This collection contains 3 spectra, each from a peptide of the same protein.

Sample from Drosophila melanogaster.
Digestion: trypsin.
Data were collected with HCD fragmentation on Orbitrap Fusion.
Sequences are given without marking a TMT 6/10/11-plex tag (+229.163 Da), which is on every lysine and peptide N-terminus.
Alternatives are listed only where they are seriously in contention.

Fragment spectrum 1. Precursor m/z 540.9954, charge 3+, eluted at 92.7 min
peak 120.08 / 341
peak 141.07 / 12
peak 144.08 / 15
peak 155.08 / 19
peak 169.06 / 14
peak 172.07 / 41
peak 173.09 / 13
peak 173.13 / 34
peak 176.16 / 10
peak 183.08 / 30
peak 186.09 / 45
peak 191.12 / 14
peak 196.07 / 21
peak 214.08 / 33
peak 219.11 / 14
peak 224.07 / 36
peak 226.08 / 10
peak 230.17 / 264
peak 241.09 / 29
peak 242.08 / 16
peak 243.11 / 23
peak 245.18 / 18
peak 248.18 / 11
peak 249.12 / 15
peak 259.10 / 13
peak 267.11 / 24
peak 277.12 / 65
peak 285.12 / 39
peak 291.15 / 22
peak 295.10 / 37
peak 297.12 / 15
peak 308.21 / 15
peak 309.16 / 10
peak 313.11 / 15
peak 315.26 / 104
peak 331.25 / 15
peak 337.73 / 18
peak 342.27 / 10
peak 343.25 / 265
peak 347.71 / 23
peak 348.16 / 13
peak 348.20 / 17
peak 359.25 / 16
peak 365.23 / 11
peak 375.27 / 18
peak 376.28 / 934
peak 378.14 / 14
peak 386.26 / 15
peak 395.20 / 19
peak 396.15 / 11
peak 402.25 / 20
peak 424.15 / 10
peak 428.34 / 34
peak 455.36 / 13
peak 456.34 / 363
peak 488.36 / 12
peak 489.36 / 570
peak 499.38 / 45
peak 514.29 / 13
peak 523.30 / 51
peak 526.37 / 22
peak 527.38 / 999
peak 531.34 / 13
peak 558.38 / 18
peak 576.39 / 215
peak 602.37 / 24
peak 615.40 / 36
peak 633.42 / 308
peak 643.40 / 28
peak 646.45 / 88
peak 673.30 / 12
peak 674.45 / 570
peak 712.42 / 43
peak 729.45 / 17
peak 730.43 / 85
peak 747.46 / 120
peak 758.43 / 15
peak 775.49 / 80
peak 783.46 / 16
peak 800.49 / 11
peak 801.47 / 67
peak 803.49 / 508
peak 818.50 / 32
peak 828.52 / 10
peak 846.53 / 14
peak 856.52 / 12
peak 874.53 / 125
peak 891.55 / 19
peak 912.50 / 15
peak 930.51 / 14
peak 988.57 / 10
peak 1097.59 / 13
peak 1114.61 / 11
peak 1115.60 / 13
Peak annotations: {"120.08": "Imm-F", "144.08": "internal NG-CO", "172.07": "internal NG", "186.09": "internal AN", "191.12": "internal AF-CO", "219.11": "internal AF", "230.17": "cleaved tag", "241.09": "internal NGS-H2O", "243.11": "internal ANG", "245.18": "y(2)^2", "249.12": "internal FE-CO", "259.10": "internal NGS", "277.12": "internal FE", "308.21": "y(4)-H2O^2", "315.26": "a(1)", "343.25": "b(1)", "348.16": "internal AFE", "359.25": "y(1)-NH3", "365.23": "y(5)-H2O^2", "376.28": "y(1)", "428.34": "a(2)", "456.34": "b(2)", "489.36": "y(2)", "499.38": "a(3)", "527.38": "b(3)", "558.38": "y(3)-H2O", "576.39": "y(3)", "615.40": "y(4)-H2O", "633.42": "y(4)", "646.45": "a(4)", "674.45": "b(4)", "729.45": "y(5)-H2O", "730.43": "y(5)-NH3", "747.46": "y(5)", "775.49": "a(5)", "800.49": "y(6)-H2O", "801.47": "y(6)-NH3", "803.49": "b(5)", "818.50": "y(6)", "846.53": "a(6)", "856.52": "b(6)-H2O", "874.53": "b(6)", "930.51": "y(7)-NH3", "988.57": "b(7)", "1114.61": "b(9)-H2O", "1115.60": "b(9)-NH3"}
Likeliest peptide: IIAFEANGSLK
Reliability: 0.99

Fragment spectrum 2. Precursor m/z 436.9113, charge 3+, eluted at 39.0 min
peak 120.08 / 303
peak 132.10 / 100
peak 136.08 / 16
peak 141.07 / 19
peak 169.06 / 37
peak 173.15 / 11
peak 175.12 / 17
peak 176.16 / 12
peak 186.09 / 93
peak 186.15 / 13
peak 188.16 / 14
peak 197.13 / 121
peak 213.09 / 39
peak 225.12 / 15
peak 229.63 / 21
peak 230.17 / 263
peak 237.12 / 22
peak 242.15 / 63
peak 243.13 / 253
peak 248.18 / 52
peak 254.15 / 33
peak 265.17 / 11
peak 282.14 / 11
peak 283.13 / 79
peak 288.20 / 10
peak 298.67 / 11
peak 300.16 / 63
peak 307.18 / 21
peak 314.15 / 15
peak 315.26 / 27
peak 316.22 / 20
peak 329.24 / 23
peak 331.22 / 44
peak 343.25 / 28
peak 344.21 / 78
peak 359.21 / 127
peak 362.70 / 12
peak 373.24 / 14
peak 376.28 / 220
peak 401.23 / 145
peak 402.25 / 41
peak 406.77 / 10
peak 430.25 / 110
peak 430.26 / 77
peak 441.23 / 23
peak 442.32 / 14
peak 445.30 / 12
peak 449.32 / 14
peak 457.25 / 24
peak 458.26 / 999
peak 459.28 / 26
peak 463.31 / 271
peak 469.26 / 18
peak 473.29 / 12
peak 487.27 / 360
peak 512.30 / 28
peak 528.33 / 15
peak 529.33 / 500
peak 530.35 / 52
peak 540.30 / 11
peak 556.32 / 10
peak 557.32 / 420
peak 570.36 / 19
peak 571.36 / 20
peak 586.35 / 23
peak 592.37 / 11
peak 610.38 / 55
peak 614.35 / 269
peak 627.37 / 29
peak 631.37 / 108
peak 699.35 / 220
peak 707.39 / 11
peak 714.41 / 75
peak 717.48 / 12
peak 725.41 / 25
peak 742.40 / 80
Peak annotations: {"120.08": "Imm-F", "230.17": "cleaved tag", "331.22": "a(1)", "359.21": "b(1)", "376.28": "y(1)", "402.25": "a(2)", "430.25": "b(2)", "445.30": "y(2)-H2O", "459.28": "a(3)", "463.31": "y(2)", "469.26": "b(3)-H2O", "487.27": "b(3)", "592.37": "y(3)-H2O", "610.38": "y(3)", "699.35": "b(5)", "707.39": "y(4)-H2O", "725.41": "y(4)"}
Likeliest peptide: EAGPDFSK
Reliability: 0.99

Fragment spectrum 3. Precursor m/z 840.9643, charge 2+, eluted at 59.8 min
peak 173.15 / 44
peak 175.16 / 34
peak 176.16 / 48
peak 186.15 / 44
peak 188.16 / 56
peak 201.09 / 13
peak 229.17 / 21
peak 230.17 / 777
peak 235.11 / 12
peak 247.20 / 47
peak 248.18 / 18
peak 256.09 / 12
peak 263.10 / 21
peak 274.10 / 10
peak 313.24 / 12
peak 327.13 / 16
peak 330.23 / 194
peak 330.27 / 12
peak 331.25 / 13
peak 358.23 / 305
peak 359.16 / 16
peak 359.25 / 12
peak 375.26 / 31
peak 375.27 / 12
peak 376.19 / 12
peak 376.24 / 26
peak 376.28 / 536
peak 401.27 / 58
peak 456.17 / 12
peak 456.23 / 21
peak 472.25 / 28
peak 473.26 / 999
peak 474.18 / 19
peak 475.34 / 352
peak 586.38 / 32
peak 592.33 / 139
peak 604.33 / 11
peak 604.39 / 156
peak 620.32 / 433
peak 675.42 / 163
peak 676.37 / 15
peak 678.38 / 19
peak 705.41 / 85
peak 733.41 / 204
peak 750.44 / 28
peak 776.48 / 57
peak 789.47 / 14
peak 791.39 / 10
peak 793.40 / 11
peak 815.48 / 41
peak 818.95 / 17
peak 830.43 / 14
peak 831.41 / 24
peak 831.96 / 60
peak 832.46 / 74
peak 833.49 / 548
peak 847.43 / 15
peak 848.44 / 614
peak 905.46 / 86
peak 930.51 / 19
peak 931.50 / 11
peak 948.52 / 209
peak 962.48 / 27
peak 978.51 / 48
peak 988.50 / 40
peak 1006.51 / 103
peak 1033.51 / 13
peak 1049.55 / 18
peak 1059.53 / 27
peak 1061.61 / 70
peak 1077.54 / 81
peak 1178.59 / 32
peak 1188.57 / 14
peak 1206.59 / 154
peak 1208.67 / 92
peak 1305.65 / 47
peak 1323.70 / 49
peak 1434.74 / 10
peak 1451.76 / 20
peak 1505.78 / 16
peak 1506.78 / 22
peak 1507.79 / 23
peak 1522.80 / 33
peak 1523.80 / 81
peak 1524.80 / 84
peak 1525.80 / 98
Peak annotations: {"201.09": "internal AE", "230.17": "cleaved tag", "235.11": "internal DF-CO", "256.09": "internal DGT-H2O", "263.10": "internal DF", "274.10": "internal DGT", "330.23": "a(1)", "358.23": "b(1)", "359.16": "internal GTAE", "359.25": "y(1)-NH3", "376.19": "internal DFI", "376.28": "y(1)", "456.23": "b(2)-NH3", "473.26": "b(2)", "475.34": "y(2)", "586.38": "y(3)-H2O", "592.33": "a(3)", "604.39": "y(3)", "620.32": "b(3)", "675.42": "y(4)", "705.41": "a(4)", "733.41": "b(4)", "776.48": "y(5)", "815.48": "y(6)-H2O", "830.43": "b(5)-H2O", "831.41": "b(5)-NH3", "831.96": "precursor-H2O^2", "832.46": "precursor-NH3^2", "833.49": "y(6)", "848.44": "b(5)", "905.46": "b(6)", "930.51": "y(7)-H2O", "931.50": "y(7)-NH3", "948.52": "y(7)", "978.51": "a(7)", "988.50": "b(7)-H2O", "1006.51": "b(7)", "1049.55": "a(8)", "1059.53": "b(8)-H2O", "1061.61": "y(8)", "1077.54": "b(8)", "1178.59": "a(9)", "1188.57": "b(9)-H2O", "1206.59": "b(9)", "1208.67": "y(9)", "1305.65": "b(10)", "1323.70": "y(10)"}
Likeliest peptide: QDFIDGTAEVK
Reliability: 0.99

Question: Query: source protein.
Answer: Apolipophorins (apolpp, Q9V496).